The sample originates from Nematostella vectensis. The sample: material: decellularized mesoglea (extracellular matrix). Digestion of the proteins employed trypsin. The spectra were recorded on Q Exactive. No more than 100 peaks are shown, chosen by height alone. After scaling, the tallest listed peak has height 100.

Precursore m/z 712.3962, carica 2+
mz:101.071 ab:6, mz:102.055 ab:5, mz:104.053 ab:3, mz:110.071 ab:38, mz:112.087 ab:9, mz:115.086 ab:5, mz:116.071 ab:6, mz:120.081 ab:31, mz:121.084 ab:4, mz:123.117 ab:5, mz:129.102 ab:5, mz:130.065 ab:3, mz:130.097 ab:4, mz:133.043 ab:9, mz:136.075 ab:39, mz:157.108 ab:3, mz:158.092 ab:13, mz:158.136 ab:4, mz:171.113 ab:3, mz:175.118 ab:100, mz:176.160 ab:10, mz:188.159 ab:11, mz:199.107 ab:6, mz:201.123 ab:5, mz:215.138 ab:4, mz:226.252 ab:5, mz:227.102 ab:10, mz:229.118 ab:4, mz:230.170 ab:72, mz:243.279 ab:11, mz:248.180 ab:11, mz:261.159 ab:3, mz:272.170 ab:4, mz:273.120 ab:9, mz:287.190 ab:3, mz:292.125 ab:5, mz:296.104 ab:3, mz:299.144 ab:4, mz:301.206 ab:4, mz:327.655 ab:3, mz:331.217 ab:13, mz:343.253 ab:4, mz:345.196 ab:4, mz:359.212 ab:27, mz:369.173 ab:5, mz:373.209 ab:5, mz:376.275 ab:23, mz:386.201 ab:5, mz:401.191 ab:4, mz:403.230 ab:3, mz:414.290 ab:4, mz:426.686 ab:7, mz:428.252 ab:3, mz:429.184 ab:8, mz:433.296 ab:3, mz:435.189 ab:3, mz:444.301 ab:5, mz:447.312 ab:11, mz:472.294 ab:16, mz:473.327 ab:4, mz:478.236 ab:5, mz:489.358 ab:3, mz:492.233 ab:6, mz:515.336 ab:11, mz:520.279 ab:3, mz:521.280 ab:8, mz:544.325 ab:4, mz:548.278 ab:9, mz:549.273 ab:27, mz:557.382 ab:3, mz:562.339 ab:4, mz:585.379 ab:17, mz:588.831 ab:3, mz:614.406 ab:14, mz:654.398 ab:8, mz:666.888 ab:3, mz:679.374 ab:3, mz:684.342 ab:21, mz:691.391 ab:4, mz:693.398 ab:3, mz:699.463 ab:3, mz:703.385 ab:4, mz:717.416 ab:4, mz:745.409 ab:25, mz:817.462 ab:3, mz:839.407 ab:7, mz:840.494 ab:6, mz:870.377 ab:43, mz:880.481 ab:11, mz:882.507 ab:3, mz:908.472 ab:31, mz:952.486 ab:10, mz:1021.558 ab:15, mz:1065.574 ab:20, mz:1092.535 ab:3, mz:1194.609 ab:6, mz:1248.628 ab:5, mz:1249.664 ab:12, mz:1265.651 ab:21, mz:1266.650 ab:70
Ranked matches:
  (tmt)-ELLC(cam)YILDR	0.99
Monoisotopic mass: 1422.7744 Da
Mass error: +2.4 ppm
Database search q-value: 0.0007
Protein: BTB domain-containing protein (NEMVEDRAFT_v1g96103, A7RWV2)
Observed mass: 1422.778 Da
Residues the ladder does not order: L7-D8
Explained peaks: 102.055 (immonium E), 112.087 (immonium R-NH3), 133.043 (immonium C(cam)), 136.075 (immonium Y), 157.108 (y1-H2O), 158.092 (y1-NH3), 175.118 (y1), 230.170 (cleaved tag), 273.120 (y2-NH3), 331.217 (a1), 359.212 (b1), 386.201 (y3-NH3), 403.230 (y3), 444.301 (a2), 472.294 (b2), 557.382 (a3), 585.379 (b3), 679.374 (y5), 703.385 (p-H2O 2+), 717.416 (a4), 745.409 (b4), 839.407 (y6), 880.481 (a5), 908.472 (b5), 952.486 (y7), 1021.558 (b6), 1065.574 (y8), 1249.664 (b8)